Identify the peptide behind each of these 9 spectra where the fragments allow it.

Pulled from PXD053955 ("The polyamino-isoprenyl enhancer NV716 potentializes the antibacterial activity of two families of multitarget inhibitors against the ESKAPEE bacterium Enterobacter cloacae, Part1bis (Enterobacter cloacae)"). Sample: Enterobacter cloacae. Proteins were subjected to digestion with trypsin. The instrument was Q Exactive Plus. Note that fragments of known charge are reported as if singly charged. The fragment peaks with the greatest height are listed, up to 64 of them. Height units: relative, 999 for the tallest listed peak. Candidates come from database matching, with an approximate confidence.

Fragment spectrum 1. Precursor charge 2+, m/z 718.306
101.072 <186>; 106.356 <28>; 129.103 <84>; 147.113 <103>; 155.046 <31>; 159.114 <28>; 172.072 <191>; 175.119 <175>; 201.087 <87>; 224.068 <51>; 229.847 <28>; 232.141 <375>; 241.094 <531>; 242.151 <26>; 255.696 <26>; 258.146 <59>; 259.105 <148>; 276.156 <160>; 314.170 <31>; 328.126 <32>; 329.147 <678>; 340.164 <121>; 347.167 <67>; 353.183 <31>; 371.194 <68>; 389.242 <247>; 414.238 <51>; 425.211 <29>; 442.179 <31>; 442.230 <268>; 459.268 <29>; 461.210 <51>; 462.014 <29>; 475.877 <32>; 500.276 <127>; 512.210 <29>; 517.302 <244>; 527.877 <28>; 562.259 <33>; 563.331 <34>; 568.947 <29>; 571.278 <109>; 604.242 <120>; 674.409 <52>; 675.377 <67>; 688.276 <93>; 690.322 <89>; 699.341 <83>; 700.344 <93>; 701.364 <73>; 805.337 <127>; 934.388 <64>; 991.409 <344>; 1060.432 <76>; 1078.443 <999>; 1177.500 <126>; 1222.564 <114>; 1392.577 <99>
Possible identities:
1) NGSVSGEDQTNN[Deamidated]GR (very high, 99%)
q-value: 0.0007
Order not fixed by the main ion series: N1-G2
Interpreted peaks: 1078.443 [y10], 241.094 [b3-H2O], 232.141 [y2], 991.409 [y9], 172.072 [b2], 101.072 [imm(Q)], 175.119 [y1], 259.105 [b3], 805.337 [y7], 1177.500 [y11], 340.164 [b4-H2O], 690.322 [y6], 1060.432 [y10-H2O], 347.167 [y3], 934.388 [y8], 461.210 [y4], 562.259 [y5], 155.046 [b2-NH3]

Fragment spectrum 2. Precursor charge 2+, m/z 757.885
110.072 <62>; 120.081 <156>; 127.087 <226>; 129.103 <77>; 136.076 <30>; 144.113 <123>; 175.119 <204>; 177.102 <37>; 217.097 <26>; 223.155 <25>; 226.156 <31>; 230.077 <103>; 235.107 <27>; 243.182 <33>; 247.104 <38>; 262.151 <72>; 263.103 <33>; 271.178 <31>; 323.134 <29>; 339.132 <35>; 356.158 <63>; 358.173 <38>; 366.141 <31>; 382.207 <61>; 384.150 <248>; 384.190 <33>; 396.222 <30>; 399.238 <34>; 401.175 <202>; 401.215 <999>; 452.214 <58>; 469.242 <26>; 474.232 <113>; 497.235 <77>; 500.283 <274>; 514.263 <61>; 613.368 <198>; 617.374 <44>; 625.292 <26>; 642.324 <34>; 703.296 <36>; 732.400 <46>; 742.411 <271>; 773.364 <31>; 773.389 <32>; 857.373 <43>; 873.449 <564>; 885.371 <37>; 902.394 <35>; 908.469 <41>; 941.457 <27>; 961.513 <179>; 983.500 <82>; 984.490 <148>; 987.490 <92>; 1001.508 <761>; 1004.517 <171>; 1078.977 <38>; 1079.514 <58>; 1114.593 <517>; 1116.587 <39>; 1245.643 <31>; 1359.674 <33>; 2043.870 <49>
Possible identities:
1) DNK[Carbamyl]LQMELVPER (high, 90%)
Order not fixed by the main ion series: D1-N2, P10-E11
Interpreted peaks: 401.215 [y3], 1001.508 [y8], 873.449 [y7], 1114.593 [y9], 500.283 [y4], 742.411 [y6], 384.150 [b3-NH3], 175.119 [y1], 401.175 [b3], 613.368 [y5], 984.490 [y8-NH3], 230.077 [b2], 983.500 [y8-H2O], 497.235 [b4-NH3], 514.263 [b4], 885.371 [b7-NH3], 642.324 [b5], 399.238 [int. NK[Carbamyl]L], 384.190 [y3-NH3], 773.364 [b6], 625.292 [b5-NH3]

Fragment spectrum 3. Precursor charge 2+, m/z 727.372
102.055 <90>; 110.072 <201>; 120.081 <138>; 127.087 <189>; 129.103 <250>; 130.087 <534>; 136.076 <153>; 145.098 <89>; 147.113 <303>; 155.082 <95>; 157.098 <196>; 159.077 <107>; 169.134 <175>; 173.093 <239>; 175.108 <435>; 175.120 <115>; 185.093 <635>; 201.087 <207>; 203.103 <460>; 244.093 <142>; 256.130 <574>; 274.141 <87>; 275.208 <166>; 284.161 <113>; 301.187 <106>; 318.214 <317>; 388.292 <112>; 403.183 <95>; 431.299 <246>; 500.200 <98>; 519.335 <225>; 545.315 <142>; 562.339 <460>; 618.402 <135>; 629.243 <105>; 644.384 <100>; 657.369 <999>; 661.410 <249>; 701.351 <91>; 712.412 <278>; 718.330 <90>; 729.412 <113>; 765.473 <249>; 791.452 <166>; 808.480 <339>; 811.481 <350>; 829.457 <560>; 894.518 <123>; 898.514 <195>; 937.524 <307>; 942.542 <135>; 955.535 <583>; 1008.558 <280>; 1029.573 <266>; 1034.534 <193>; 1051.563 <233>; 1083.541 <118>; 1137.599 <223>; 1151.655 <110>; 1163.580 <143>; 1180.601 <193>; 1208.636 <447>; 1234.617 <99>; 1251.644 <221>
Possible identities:
1) TTAENEFVMLK[Carbamyl]K (high, 90%)
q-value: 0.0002
Order not fixed by the main ion series: none
Interpreted peaks: 185.093 [b2-H2O], 256.130 [b3-H2O], 130.087 [y1-NH3], 203.103 [b2], 562.339 [y4], 175.108 [a2], 808.480 [y6], 318.214 [y2], 937.524 [y7], 147.113 [y1], 129.103 [y1-H2O], 661.410 [y5], 431.299 [y3], 173.093 [int. TA], 1051.563 [y8], 1251.644 [y10], 201.087 [int. AE], 1180.601 [y9], 1034.534 [y8-NH3], 791.452 [y6-NH3], 1163.580 [y9-NH3], 545.315 [y4-NH3], 244.093 [int. EN], 120.081 [imm(F)], 301.187 [y2-NH3], 629.243 [b6-NH3], 644.384 [y5-NH3], 1234.617 [y10-NH3], 500.200 [b5-NH3], 155.082 [int. TA-H2O], 403.183 [b4], 102.055 [imm(E)], 145.098 [int. TA-CO], 274.141 [b3]

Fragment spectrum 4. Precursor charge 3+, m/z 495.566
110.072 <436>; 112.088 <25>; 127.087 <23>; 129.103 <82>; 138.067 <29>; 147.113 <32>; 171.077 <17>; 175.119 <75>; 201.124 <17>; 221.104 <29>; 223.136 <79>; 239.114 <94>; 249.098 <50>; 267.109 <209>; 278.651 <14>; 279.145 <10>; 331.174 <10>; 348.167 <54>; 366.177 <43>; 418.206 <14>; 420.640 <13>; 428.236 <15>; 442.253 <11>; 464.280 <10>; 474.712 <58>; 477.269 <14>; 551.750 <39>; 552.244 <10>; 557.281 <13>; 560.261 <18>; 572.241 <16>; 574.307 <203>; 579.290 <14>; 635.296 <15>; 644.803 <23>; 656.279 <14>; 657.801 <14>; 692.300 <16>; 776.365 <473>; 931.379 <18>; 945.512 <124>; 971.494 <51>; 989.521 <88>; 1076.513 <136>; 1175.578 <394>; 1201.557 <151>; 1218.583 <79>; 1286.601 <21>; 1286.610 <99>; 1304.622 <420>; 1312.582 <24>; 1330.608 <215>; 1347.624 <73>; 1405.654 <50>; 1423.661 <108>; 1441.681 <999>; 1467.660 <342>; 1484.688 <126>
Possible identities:
1) HEVK[Carbamyl]GDSDENRR (high, 90%)
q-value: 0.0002
Order not fixed by the main ion series: G5-D6, S7-D8, N10-R11
Interpreted peaks: 776.365 [y6], 110.072 [imm(H)], 1330.608 [y11-NH3], 267.109 [b2], 574.307 [y4], 1201.557 [y10-NH3], 1484.688 [precursor], 239.114 [a2], 223.136 [y3^2+], 1218.583 [y10], 175.119 [y1], 1347.624 [y11], 474.712 [y8^2+], 348.167 [b3-H2O], 249.098 [b2-H2O], 366.177 [b3], 551.750 [y9-NH3^2+], 112.088 [imm(R-NH3)], 560.261 [y9^2+], 692.300 [b6-NH3], 428.236 [y3-NH3], 278.651 [y4-H2O^2+], 557.281 [y4-NH3], 279.145 [y4-NH3^2+]

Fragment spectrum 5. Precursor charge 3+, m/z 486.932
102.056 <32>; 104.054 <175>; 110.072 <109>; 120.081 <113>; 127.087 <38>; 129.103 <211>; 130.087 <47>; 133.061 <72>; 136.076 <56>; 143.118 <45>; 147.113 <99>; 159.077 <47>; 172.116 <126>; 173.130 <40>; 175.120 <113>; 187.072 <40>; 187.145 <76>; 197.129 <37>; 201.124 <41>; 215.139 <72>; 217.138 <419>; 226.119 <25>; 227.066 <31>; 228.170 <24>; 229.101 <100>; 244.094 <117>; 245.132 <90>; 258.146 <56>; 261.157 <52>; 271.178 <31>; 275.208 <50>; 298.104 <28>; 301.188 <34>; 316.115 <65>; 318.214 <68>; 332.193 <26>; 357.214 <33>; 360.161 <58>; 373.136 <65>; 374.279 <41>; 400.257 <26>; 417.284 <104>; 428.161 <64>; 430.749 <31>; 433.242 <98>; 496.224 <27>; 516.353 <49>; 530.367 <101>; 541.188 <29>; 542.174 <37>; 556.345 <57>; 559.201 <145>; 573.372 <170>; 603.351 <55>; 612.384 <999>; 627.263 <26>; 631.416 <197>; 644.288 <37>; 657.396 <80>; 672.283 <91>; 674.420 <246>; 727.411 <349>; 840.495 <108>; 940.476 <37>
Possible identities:
1) DQEGEIITGVVK[Carbamyl]K (high, 90%)
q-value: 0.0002
Order not fixed by the main ion series: D1-Q2, G4-E5
Interpreted peaks: 674.420 [y6], 129.103 [y1-H2O], 573.372 [y5], 559.201 [b5], 244.094 [b2], 417.284 [y3], 147.113 [y1], 672.283 [b6], 657.396 [y6-NH3], 318.214 [y2], 316.115 [int. EGE], 373.136 [b3], 556.345 [y5-NH3], 258.146 [int. TGV], 516.353 [y4], 130.087 [y1-NH3], 542.174 [b5-NH3], 644.288 [a6], 301.188 [y2-NH3], 357.214 [int. TGVV], 102.056 [imm(E)], 227.066 [b2-NH3], 541.188 [b5-H2O], 298.104 [int. EGE-H2O], 400.257 [y3-NH3]

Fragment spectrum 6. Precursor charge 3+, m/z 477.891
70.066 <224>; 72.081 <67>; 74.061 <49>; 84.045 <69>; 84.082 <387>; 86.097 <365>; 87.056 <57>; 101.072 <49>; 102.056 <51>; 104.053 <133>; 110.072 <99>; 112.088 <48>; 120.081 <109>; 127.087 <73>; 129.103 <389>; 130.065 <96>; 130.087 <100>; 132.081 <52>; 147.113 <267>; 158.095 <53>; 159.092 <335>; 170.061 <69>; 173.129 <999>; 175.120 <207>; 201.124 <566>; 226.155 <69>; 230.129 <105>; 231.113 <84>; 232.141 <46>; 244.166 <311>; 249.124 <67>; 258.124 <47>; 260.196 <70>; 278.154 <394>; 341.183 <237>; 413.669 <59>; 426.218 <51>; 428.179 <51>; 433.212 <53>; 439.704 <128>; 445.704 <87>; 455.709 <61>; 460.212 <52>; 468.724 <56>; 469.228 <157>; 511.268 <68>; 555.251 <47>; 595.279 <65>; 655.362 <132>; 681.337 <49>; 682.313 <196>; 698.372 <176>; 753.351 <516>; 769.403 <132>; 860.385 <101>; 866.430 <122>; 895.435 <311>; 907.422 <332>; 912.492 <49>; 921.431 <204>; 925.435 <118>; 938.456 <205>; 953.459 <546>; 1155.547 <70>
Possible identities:
1) EFAENADKTH[Carbamidomethyl]GR (low, 40%)
Interpreted peaks: 753.351 [y6-NH3], 84.082 [imm(K-NH3)], 175.120 [y1], 938.456 [y8-NH3], 469.228 [y8-H2O^2+], 655.362 [y5], 120.081 [imm(F)], 110.072 [imm(H)], 1155.547 [y10], 84.045 [imm(E-H2O)], 249.124 [a2], 87.056 [imm(N)], 158.095 [y1-NH3], 426.218 [y3], 102.056 [a1], 74.061 [imm(T)], 112.088 [imm(R-NH3)], 232.141 [y2]

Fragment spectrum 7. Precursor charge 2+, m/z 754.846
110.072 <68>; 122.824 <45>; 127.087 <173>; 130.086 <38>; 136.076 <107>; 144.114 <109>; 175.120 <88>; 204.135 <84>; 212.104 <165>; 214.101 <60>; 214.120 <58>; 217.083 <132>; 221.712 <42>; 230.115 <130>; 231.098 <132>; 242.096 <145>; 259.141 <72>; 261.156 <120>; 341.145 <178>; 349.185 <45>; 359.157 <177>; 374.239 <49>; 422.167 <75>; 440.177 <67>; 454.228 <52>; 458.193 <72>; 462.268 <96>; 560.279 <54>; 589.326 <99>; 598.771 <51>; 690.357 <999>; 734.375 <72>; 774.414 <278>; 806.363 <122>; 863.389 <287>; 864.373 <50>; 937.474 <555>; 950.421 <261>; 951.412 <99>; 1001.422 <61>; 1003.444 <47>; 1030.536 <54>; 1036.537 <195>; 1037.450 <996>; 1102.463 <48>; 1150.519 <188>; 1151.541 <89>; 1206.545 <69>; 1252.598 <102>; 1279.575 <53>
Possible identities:
1) GATEISSGNN[Deamidated]DLSSR (low, 50%)
2) GATEISSGN[Deamidated]NDLSSR (low, 45%)
These differ only in where the modification sits.
Interpreted peaks (top candidate): 1037.450 [y10], 863.389 [y8], 950.421 [y9], 341.145 [b4-H2O], 359.157 [b4], 212.104 [b3-H2O], 230.115 [b3], 806.363 [y7], 462.268 [y4], 175.120 [y1], 458.193 [int. NN[Deamidated]DL], 1279.575 [y12], 454.228 [b5-H2O], 349.185 [y3]

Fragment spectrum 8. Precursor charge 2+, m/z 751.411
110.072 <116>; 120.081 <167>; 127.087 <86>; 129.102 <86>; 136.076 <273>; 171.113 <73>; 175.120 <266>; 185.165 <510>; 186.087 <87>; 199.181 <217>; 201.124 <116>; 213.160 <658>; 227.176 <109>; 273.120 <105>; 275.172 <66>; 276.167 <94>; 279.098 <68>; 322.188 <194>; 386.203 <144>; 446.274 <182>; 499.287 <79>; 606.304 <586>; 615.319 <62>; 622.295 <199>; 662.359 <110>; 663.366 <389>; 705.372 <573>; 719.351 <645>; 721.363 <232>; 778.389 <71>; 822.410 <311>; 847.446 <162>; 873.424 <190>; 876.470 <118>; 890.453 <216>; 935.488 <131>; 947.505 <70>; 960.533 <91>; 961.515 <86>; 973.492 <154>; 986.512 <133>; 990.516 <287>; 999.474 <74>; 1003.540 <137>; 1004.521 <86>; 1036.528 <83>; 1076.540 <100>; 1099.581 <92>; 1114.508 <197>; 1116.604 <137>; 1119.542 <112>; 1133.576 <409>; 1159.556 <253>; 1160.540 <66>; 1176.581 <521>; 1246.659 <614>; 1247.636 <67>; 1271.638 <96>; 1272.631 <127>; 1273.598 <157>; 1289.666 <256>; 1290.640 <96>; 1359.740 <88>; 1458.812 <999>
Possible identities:
1) VLLGENK[Carbamyl]VC[Carbamidomethyl]GLTR (high, 90%)
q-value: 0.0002
Order not fixed by the main ion series: V1-L2, G4-E5, G10-L11
Interpreted peaks: 213.160 [b2], 606.304 [y5], 705.372 [y6], 1176.581 [y10], 185.165 [a2], 990.516 [y8], 175.120 [y1], 1289.666 [y11], 1159.556 [y10-NH3], 446.274 [y4], 973.492 [y8-NH3], 1272.631 [y11-NH3], 876.470 [y7], 276.167 [y2]

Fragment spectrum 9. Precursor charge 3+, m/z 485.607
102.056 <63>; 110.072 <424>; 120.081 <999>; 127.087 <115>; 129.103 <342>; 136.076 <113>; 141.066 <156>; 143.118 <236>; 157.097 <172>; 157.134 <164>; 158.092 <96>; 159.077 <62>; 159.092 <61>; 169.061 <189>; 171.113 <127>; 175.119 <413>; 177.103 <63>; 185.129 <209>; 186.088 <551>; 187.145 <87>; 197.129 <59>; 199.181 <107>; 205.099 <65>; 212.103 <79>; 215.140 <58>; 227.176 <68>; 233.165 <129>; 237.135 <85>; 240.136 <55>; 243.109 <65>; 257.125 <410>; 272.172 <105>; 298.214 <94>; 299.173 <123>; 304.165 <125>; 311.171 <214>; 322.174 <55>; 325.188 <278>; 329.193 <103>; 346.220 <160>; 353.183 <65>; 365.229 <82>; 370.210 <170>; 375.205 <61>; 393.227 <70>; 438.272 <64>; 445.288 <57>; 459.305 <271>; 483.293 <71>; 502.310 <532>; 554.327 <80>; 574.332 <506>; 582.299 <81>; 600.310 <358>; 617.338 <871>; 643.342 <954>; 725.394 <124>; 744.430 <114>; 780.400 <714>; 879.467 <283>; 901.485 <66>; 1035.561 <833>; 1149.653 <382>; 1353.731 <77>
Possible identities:
1) ANALLANGLDGVK[Carbamyl]R (high, 90%)
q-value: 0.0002
Order not fixed by the main ion series: A1-N2, N7-G8
Interpreted peaks: 617.338 [y5], 186.088 [b2], 502.310 [y4], 175.119 [y1], 257.125 [b3], 600.310 [y5-NH3], 169.061 [b2-NH3], 370.210 [b4], 346.220 [y2], 725.394 [b8], 299.173 [int. NAL], 329.193 [y2-NH3], 158.092 [a2], 298.214 [int. ALL], 554.327 [b6], 483.293 [b5], 901.485 [y8], 243.109 [int. ANG], 353.183 [b4-NH3], 445.288 [y3]